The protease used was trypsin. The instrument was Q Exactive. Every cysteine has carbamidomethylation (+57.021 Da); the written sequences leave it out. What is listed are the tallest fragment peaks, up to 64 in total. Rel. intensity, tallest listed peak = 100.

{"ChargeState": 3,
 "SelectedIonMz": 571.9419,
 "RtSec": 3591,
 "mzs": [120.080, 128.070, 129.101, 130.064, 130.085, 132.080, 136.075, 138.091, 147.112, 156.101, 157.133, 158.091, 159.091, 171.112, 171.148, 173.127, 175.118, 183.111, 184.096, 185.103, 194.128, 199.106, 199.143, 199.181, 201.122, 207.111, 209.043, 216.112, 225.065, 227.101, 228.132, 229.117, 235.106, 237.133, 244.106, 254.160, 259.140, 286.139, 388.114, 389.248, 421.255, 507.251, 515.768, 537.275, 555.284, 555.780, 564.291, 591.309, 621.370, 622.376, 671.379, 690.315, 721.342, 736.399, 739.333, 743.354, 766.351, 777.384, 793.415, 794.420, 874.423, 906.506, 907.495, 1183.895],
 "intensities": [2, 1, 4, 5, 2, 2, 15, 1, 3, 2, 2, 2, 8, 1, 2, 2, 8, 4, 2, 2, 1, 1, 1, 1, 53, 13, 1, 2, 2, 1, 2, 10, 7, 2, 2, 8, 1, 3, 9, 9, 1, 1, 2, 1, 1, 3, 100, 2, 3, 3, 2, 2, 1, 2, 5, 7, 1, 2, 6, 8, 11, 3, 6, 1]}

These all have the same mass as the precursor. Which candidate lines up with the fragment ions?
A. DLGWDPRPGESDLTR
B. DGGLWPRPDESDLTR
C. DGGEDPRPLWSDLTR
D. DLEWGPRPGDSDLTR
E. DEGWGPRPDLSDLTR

DLGWDPRPGESDLTR, labeled A. Tally of matched b and y ions: 9 for A, 3 for B, 4 for C, 5 for D and 3 for E.

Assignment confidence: secure
Explained peaks: 158.091 y(1)-NH3 | 159.091 Imm-W | 171.112 internal-LG | 175.118 y(1) | 201.122 a(2) | 216.112 internal-GW-CO | 229.117 b(2) | 244.106 internal-GW | 254.160 internal-PR | 259.140 y(2)-NH3 | 286.139 b(3) | 389.248 y(3) | 507.251 y(9)-NH3^2 | 515.768 y(9)^2 | 537.275 internal-PRPGE | 555.284 y(10)-H2O^2 | 555.780 y(10)-NH3^2 | 564.291 y(10)^2 | 591.309 y(5) | 743.354 y(13)^2 | 874.423 y(8)